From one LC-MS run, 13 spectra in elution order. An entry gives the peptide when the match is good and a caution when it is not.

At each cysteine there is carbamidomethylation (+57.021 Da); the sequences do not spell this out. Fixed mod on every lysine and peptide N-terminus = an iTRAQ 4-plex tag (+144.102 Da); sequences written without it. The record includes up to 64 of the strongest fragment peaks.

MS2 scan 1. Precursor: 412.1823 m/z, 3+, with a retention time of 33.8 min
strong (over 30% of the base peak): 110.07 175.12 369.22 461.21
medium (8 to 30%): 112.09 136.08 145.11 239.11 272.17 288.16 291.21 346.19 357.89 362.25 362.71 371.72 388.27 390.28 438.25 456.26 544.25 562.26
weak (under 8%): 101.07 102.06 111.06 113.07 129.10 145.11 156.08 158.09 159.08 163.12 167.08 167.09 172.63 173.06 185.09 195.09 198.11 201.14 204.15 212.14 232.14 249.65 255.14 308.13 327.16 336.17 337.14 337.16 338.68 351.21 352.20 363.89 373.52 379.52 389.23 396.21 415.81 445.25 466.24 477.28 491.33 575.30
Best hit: SGGDTHS[Phospho]PPR [99%]
Explained intensity: 57% | Bonds covered: 7 of 9 | Protein match: SLIT-ROBO Rho GTPase-activating protein 3 (Srgap3, Q812A2) | Organism: Mus musculus
Labelled peaks:
imm(H)	110.07
imm(R-NH3)	112.09
cleaved tag	145.11
y1-NH3	158.09
GD internal	173.06
y1	175.12
a1	204.15
b1	232.14
TH internal	239.11
y2-NH3	255.14
y2	272.17
y5-H3PO4++	288.16
y5++	337.14
y6-H3PO4++	338.68
b3	346.19
y3-H2O	351.21
y3-NH3	352.20
y3	369.22
precursor-H3PO4+++	379.52
y4-H3PO4	438.25
b4	461.21
b5-H2O	544.25
b5	562.26
y5-H3PO4	575.30

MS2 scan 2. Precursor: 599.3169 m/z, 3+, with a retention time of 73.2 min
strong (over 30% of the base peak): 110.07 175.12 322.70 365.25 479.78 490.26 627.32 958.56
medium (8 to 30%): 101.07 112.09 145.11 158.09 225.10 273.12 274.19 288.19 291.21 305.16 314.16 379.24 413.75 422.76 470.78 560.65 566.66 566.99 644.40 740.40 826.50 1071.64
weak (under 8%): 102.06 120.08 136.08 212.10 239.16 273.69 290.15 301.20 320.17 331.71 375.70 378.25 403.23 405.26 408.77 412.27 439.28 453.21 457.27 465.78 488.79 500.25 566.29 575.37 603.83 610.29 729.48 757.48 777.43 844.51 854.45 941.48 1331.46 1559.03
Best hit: KSAS[Phospho]LSNLHSLDR [99%]
Explained intensity: 74% | Bonds covered: 9 of 12 | Protein match: Protein chibby homolog 1 (Cby1, Q9D1C2) | Organism: Mus musculus
Labelled peaks:
imm(H)	110.07
imm(R-NH3)	112.09
cleaved tag	145.11
y1-NH3	158.09
y1	175.12
HS internal	225.10
y2-NH3	273.12
b3++	288.19
y2	290.15
y5-H2O++	305.16
y5++	314.16
b4-H3PO4++	322.70
b5-H3PO4++	379.24
y3	403.23
b6-H3PO4++	422.76
HSLD internal	453.21
b7-H3PO4++	479.78
y4	490.26
precursor-H3PO4+++	566.66
precursor-H3PO4+++ M+1	566.99
b3	575.37
y5-NH3	610.29
y5	627.32
b4-H3PO4	644.40
y6	740.40
b5-H3PO4	757.48
b6-H3PO4	844.51
y7	854.45
y8	941.48
b7-H3PO4	958.56
b8-H3PO4	1071.64

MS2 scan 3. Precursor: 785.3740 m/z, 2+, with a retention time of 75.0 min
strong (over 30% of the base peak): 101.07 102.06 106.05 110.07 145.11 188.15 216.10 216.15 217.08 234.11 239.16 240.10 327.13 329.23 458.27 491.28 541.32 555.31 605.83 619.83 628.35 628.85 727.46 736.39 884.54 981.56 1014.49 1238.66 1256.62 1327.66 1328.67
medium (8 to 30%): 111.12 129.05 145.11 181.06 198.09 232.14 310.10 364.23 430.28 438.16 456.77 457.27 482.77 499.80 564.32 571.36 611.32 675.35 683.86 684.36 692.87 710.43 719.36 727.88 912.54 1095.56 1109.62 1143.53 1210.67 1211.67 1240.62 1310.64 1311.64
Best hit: ALELRGQS[Phospho]QEQS [99%]
Explained intensity: 62% | Bonds covered: 8 of 11 | Protein match: Cyclin-dependent kinase inhibitor 2A (Cdkn2a, P51480) | Organism: Mus musculus
Labelled peaks:
imm(Q)	101.07
imm(E)	102.06
y1	106.05
cleaved tag	145.11
a1	188.15
y2-H2O	216.10
b1	216.15
y2-NH3	217.08
y2	234.11
b2	329.23
a3	430.28
b7++	456.77
b7++ M+1	457.27
b3	458.27
b8-H3PO4++	491.28
b9-H3PO4++	555.31
b4	571.36
b10-H3PO4++	619.83
b11-H3PO4++	683.86
b11-H3PO4++ M+1	684.36
b5-NH3	710.43
b5	727.46
precursor-H3PO4++	736.39
a7	884.54
b7	912.54
b8-H3PO4	981.56
y9-H3PO4	1014.49
b9-H3PO4	1109.62
y10-H3PO4	1143.53
b10-H3PO4	1238.66
y11-H3PO4	1256.62

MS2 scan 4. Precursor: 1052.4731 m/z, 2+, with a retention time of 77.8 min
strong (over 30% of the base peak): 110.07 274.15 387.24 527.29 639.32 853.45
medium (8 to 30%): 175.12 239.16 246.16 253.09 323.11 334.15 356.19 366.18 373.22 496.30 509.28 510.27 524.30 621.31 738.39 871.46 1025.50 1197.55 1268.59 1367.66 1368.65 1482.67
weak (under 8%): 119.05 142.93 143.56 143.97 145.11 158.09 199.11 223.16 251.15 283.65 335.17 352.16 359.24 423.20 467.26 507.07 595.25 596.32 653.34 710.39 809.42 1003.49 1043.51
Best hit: EIHDVAGDGDSLGS[Phospho]PGPTR [99%]
Explained intensity: 88% | Bonds covered: 9 of 18 | Protein match: Centrosomal protein of 170 kDa protein B (Cep170b, Q80U49) | Organism: Mus musculus
Labelled peaks:
imm(H)	110.07
cleaved tag	145.11
y1-NH3	158.09
y1	175.12
PT internal	199.11
IH-CO internal	223.16
a1	246.16
IH internal	251.15
HD internal	253.09
b1	274.15
HDV internal	352.16
y3-NH3	356.19
a2	359.24
IHD internal	366.18
y3	373.22
b2	387.24
HDVA internal	423.20
a3	496.30
y5-H2O	509.28
y5-NH3	510.27
b3	524.30
y5	527.29
y6-H3PO4	596.32
b4-H2O	621.31
b4	639.32
y7-H3PO4	653.34
a5	710.39
b5	738.39
b6	809.42
y9-H3PO4	853.45
precursor-H3PO4++	1003.49
y11-H3PO4	1025.50
y13-H3PO4	1197.55
y14-H3PO4	1268.59
y15-H3PO4	1367.66
y16-H3PO4	1482.67

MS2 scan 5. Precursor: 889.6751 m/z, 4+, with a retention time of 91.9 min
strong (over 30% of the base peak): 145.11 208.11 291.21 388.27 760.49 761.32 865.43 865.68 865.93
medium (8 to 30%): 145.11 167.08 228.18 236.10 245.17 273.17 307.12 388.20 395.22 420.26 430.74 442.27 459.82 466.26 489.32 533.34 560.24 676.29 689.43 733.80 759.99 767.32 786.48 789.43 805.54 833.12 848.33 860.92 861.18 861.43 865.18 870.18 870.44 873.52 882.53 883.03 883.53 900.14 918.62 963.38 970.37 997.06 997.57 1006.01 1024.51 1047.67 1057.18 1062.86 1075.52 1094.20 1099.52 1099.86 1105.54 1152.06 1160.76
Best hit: KNEEAAEEGFKDTESS[Phospho]PGSS[Phospho]PPSLTPK [45%]; KNEEAAEEGFKDTESSPGS[Phospho]S[Phospho]PPSLTPK [10%]; KNEEAAEEGFKDTES[Phospho]SPGSS[Phospho]PPSLTPK [10%]; KNEEAAEEGFKDTESS[Phospho]PGS[Phospho]SPPSLTPK [10%]
Same sequence; the site is what is uncertain.
Labelled peaks (top candidate):
cleaved tag	145.11
y1	291.21
y2	388.27
b4++	395.22
b5++	430.74
y7++	442.27
b6++	466.26
y3	489.32
y5	689.43
y6	786.48
b4	789.43
precursor-H3PO4++++	865.18
precursor-H3PO4++++ M+1	865.43
precursor-H3PO4++++ M+2	865.68
precursor-H3PO4++++ M+3	865.93
y7	883.53
b14++	1006.01

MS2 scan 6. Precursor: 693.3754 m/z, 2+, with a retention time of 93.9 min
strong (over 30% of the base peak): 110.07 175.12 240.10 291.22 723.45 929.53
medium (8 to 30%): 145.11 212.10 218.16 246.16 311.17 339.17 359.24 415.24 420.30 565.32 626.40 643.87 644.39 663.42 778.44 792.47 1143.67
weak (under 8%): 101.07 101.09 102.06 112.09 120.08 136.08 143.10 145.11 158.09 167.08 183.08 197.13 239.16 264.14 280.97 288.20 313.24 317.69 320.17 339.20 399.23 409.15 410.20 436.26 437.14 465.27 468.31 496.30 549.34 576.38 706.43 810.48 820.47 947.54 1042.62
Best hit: TLHS[Phospho]PPLQLR [99%]
Explained intensity: 54% | Bonds covered: 7 of 9 | Protein match: Inositol hexakisphosphate and diphosphoinositol-pentakisphosphate kinase 1 (Ppip5k1, A2ARP1) | Organism: Mus musculus
Labelled peaks:
imm(Q)	101.07
imm(H)	110.07
imm(R-NH3)	112.09
cleaved tag	145.11
y1-NH3	158.09
y1	175.12
a1	218.16
b1	246.16
y2	288.20
PLQ internal	339.20
b2	359.24
y3-NH3	399.23
PPLQ internal	436.26
y8-H3PO4++	465.27
a3	468.31
b3	496.30
PPLQL internal	549.34
b4-H3PO4	565.32
y5	626.40
precursor-H3PO4++	644.39
y6-NH3	706.43
y6	723.45
y7-H3PO4	792.47
y8-H3PO4	929.53
y9-H3PO4	1042.62

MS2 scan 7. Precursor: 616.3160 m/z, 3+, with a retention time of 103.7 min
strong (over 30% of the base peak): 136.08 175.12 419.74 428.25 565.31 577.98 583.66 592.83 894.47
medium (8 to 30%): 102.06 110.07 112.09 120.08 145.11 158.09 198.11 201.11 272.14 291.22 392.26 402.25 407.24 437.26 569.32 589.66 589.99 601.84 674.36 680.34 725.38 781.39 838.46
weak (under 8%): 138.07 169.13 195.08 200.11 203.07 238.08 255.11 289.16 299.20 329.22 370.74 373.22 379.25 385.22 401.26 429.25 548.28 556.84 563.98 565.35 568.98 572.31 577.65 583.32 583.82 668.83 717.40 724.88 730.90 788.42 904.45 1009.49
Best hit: RLSRT[Phospho]DLTDYLNR [90%]; RLS[Phospho]RTDLTDYLNR [10%]
Same sequence; the site is what is uncertain.
Explained intensity: 63% | Bonds covered: 9 of 12 | Protein match: Cytochrome b-c1 complex subunit 1, mitochondrial (Uqcrc1, Q9CZ13) | Organism: Mus musculus
Labelled peaks (top candidate):
imm(R-NH3)	112.09
imm(Y)	136.08
cleaved tag	145.11
y1-NH3	158.09
y1	175.12
y2-NH3	272.14
y2	289.16
b4++	329.22
b5-H3PO4++	370.74
y3-NH3	385.22
y3	402.25
b6-H3PO4++	428.25
y4-NH3	548.28
y4	565.31
precursor-H3PO4+++	583.66
b9-H3PO4++	592.83
b10-H3PO4++	674.36
y5	680.34
y12-H3PO4++	724.88
b11-H3PO4++	730.90
y6	781.39
y7	894.47
y8	1009.49

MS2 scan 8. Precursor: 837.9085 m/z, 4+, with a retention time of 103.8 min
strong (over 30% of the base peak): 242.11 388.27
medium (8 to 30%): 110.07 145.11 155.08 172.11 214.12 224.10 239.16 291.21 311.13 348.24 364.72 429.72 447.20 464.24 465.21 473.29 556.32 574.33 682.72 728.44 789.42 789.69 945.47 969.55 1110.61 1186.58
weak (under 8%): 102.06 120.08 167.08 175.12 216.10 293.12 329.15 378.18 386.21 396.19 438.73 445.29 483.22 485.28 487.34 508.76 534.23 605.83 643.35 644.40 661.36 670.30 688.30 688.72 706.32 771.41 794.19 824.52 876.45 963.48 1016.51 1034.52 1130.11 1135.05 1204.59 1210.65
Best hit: TNLTSQSSATSLPGS[Phospho]PGSPGSPGSPGSPGSVPK [20%]; TNLTSQSSATSLPGSPGS[Phospho]PGSPGSPGSPGSVPK [20%]; TNLTSQSSATS[Phospho]LPGSPGSPGSPGSPGSPGSVPK [15%]; TNLTSQSSATSLPGSPGSPGS[Phospho]PGSPGSPGSVPK [15%]
Same sequence; the site is what is uncertain.
Labelled peaks (top candidate):
cleaved tag	145.11
PG internal	155.08
SQ internal	216.10
PGS-H2O internal	224.10
PGS internal	242.11
y1	291.21
SPGS internal	329.15
y6++	364.72
y2	388.27
PGSPG internal	396.19
a3	445.29
b3	473.29
PGSPGS internal	483.22
y9++	485.28
y3	487.34
b4-H2O	556.32
b4	574.33
y12++	605.83
b5-H2O	643.35
b5	661.36
y6	728.44
b6-H2O	771.41
b6	789.42
b7	876.45
b8-H2O	945.47
b8	963.48
y9	969.55
b9-H2O	1016.51
b9	1034.52
b11-H2O	1204.59
y12	1210.65

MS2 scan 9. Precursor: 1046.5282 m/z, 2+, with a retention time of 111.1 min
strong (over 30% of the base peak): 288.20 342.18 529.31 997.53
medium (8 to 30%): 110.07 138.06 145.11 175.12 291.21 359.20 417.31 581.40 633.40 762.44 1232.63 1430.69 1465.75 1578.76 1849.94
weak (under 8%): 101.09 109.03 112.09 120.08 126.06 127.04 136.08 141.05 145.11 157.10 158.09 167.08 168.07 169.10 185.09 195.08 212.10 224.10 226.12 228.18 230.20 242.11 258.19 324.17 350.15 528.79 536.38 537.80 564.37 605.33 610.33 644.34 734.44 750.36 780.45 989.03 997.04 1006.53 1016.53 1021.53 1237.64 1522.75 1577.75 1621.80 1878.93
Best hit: KFS[Phospho]EPNTYIDGLPSR [90%]
Explained intensity: 65% | Bonds covered: 8 of 14 | Protein match: Actin filament-associated protein 1-like 2 (Afap1l2, Q5DTU0) | Organism: Mus musculus
Labelled peaks:
imm(R-NH3)	112.09
imm(F)	120.08
imm(Y)	136.08
cleaved tag	145.11
PS-CO internal	157.10
y1-NH3	158.09
PS-H2O internal	167.08
y1	175.12
PS internal	185.09
PN internal	212.10
y3-NH3	342.18
y3	359.20
b1	417.31
y5	529.31
a2	536.38
b7-H3PO4++	537.80
b2	564.37
b3-H3PO4	633.40
y6	644.34
b4-H3PO4	762.44
precursor-H3PO4++	997.53
y9	1021.53
y11	1232.63
b8-H3PO4	1237.64
b9-H2O	1430.69
b10-H3PO4	1465.75
y14-H3PO4	1577.75
y14-H3PO4 M+1	1578.76

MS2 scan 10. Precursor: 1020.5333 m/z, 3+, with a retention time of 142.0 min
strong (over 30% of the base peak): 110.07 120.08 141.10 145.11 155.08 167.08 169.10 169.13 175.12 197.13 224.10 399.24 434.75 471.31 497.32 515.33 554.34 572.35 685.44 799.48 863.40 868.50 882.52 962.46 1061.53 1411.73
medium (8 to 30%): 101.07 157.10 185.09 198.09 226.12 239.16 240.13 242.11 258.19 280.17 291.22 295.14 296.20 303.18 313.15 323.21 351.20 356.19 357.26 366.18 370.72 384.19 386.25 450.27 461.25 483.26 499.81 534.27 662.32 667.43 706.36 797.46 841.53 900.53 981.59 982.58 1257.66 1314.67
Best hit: LVNTLNTVPSLGQS[Phospho]PGPVVVSNNSSAQR [50%]; LVNTLNTVPS[Phospho]LGQSPGPVVVSNNSSAQR [40%]
Same sequence; the site is what is uncertain.
Protein match: Pogo transposable element with ZNF domain (Pogz, Q8BZH4) | Organism: Mus musculus
Labelled peaks (top candidate):
imm(Q)	101.07
cleaved tag	145.11
PG internal	155.08
PS-CO internal	157.10
PS-H2O internal	167.08
VP-CO internal	169.13
y1	175.12
PS internal	185.09
VP internal	197.13
b1	258.19
PVV internal	296.20
y2	303.18
PGPV internal	351.20
b2	357.26
PGPVV internal	450.27
y4	461.25
b3	471.31
PSLGQ internal	483.26
b4-H2O	554.34
b4	572.35
y6	662.32
b5-H2O	667.43
b5	685.44
b6	799.48
y8	863.40
b7-H2O	882.52
b7	900.53
y9	962.46
b8-H2O	981.59
b8-NH3	982.58
y10	1061.53
y12	1257.66
y13	1314.67
y14	1411.73

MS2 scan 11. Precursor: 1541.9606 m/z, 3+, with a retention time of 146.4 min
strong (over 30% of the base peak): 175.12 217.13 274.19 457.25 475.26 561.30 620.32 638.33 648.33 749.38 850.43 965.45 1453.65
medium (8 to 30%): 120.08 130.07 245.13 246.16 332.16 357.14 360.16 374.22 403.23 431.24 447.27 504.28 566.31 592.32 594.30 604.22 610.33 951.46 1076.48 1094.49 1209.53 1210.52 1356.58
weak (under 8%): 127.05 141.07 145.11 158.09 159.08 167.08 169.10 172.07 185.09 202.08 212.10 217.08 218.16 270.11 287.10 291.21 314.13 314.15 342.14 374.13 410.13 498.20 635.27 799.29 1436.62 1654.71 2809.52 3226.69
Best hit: TQTYPTDWS[Phospho]DDESNNPFSSTDANGDSNPFDEDTTSGTEVR [70%]; TQTYPTDWSDDESNNPFS[Phospho]STDANGDSNPFDEDTTSGTEVR [5%]; TQTYPTDWSDDESNNPFSS[Phospho]TDANGDSNPFDEDTTSGTEVR [5%]; TQTYPTDWSDDES[Phospho]NNPFSSTDANGDSNPFDEDTTSGTEVR [5%]
Same sequence; the site is what is uncertain.
Protein match: Protein kinase C and casein kinase substrate in neurons protein 2 (Pacsin2, Q9WVE8) | Organism: Mus musculus
Labelled peaks (top candidate):
imm(F)	120.08
GT-H2O internal	141.07
cleaved tag	145.11
y1-NH3	158.09
GT internal	159.08
NG internal	172.07
y1	175.12
SN internal	202.08
NP internal	212.10
TD internal	217.08
PF-CO internal	217.13
a1	218.16
PF internal	245.13
b1	246.16
y2	274.19
NGD internal	287.10
PTD internal	314.13
PFS-H2O internal	314.15
PFS internal	332.16
PFD internal	360.16
NGDS internal	374.13
b2	374.22
y3	403.23
a3	447.27
b3-H2O	457.25
b3	475.26
y4	504.28
y5	561.30
PFDED internal	604.22
a4	610.33
b4-H2O	620.32
PFSSTD internal	635.27
b4	638.33
y6	648.33
y7	749.38
y8	850.43
b7	951.46
y9	965.45
y10-H2O	1076.48
y10	1094.49
y12	1356.58
b11-H3PO4	1436.62
y13	1453.65
y15	1654.71

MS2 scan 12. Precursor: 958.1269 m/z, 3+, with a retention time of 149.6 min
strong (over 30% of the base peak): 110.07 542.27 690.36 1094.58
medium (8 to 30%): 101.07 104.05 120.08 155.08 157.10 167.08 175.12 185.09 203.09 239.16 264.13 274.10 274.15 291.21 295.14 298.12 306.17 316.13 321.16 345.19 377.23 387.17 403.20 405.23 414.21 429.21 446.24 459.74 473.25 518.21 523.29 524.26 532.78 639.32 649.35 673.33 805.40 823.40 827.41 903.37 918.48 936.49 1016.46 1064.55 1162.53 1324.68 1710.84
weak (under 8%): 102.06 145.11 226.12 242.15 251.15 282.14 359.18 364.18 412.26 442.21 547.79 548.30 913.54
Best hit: EAQS[Phospho]PPSLQPSMAMVPGLHPFPSSR [98%]
Explained intensity: 83% | Bonds covered: 10 of 24 | Protein match: Serine/threonine-protein kinase WNK3 (Wnk3, Q80XP9) | Organism: Mus musculus
Labelled peaks:
imm(Q)	101.07
imm(E)	102.06
imm(M)	104.05
imm(H)	110.07
imm(F)	120.08
cleaved tag	145.11
PG internal	155.08
PS-CO internal	157.10
PS-H2O internal	167.08
y1	175.12
PS internal	185.09
MA internal	203.09
QP internal	226.12
LQ internal	242.15
LH internal	251.15
PPS-H2O internal	264.13
b1	274.15
PPS internal	282.14
PSM-H2O internal	298.12
PSM internal	316.13
b2	345.19
PSMA internal	387.17
PGLH internal	405.23
y7++	414.21
y4-NH3	429.21
y4	446.24
b3	473.25
PSMAM internal	518.21
PPSLQ internal	523.29
b4-H3PO4	542.27
y10++	547.79
b5-H3PO4	639.32
PGLHPF internal	649.35
y6-NH3	673.33
y6	690.36
b7-H3PO4	823.40
y7	827.41
b7-H2O	903.37
b8-H3PO4	936.49
b8-H2O	1016.46
b9-H3PO4	1064.55
y10	1094.58
b9	1162.53
y12	1324.68
y16	1710.84

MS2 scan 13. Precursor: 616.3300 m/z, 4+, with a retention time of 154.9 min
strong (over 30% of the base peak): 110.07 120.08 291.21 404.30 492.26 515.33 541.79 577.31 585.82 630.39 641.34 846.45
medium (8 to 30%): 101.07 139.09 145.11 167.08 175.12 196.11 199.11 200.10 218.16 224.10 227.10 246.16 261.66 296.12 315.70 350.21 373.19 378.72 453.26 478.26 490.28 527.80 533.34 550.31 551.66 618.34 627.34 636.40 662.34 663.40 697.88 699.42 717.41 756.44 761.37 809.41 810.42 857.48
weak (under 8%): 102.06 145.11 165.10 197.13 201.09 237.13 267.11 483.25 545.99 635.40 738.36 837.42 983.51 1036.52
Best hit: TPFQVEHVAQLLTGS[Phospho]PELK [99%]
Explained intensity: 77% | Bonds covered: 14 of 18 | Protein match: m7GpppX diphosphatase (Dcps, Q9DAR7) | Organism: Mus musculus
Labelled peaks:
imm(Q)	101.07
imm(E)	102.06
imm(H)	110.07
imm(F)	120.08
cleaved tag	145.11
PE-CO internal	199.11
AQ internal	200.10
a1	218.16
PE internal	227.10
HV internal	237.13
b1	246.16
EH internal	267.11
y1	291.21
y4++	315.70
y5-H3PO4++	350.21
PFQ internal	373.19
y6-H3PO4++	378.72
y2	404.30
b7-H2O++	483.25
b3	490.28
b7++	492.26
y3-H2O	515.33
y3	533.34
b8++	541.79
b9++	577.31
b4	618.34
y4	630.39
b10++	641.34
b11++	697.88
y5-H3PO4	699.42
b5	717.41
PFQVEH internal	738.36
y6-H3PO4	756.44
b6	846.45
y7-H3PO4	857.48
b7	983.51

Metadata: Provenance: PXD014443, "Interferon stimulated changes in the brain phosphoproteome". Origin (species): Mus musculus. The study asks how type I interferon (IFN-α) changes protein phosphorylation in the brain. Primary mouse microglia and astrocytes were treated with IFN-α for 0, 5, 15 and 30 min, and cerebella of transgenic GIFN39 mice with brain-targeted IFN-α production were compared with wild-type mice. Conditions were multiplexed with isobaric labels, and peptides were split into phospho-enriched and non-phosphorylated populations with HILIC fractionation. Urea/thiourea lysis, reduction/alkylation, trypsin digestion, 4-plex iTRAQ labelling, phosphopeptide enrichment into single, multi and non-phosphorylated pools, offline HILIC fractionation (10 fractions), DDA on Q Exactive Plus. Recorded for this sample: material: primary astrocytes; extract: singly phosphorylated peptides; fraction: 2. The proteins had been digested by trypsin.